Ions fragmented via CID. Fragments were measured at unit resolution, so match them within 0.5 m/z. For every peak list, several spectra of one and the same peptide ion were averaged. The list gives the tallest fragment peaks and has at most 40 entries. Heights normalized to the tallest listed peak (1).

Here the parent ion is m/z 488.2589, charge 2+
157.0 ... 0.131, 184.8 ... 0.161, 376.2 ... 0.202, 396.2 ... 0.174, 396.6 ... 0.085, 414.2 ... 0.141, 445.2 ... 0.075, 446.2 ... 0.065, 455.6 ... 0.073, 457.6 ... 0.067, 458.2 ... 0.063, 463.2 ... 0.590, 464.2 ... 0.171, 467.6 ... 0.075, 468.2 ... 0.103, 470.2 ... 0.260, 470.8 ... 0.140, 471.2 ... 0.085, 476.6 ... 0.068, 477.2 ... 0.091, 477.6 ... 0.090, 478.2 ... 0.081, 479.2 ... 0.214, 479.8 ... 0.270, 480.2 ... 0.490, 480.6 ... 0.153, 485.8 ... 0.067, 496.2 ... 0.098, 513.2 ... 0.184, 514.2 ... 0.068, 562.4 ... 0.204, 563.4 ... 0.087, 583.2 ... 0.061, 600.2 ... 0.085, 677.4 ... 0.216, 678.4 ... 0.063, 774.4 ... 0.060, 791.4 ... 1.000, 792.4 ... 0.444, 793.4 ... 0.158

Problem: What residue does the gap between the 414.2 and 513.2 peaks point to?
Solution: Observed 99.0, residue mass 99.1, matched to valine (V).

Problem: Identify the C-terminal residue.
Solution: Lysine, K.

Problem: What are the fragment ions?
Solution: {"y3": 376.2, "y4": 463.2, "y5": 562.4, "y6": 677.4, "y7": 791.4, "b4": 414.2, "b5": 513.2, "b6": 600.2, "y4-H2O": 445.2, "y7-NH3": 774.4, "b5-NH3": 496.2, "b6-NH3": 583.2, "a2": 157.0, "b4-H2O or y7++": 396.2, "precursor-H2O++": 479.2, "precursor-NH3++": 480.2, "y4 M+1": 464.2, "b5 M+1": 514.2, "y5 M+1": 563.4, "y6 M+1": 678.4, "y7 M+1": 792.4}

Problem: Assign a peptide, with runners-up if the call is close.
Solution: ALNDVSTQK (prob. 0.99)

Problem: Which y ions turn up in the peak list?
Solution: y3, y4, y5, y6 and y7.

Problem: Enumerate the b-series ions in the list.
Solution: b4, b5 and b6.

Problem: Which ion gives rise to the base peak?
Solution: mz=791.4; ion=y7; description=the last 7 residues (NDVSTQK), charge 1+

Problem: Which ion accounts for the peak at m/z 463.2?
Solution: The identity of the m/z 463.2 peak is y4: the last 4 residues (STQK), charge 1+.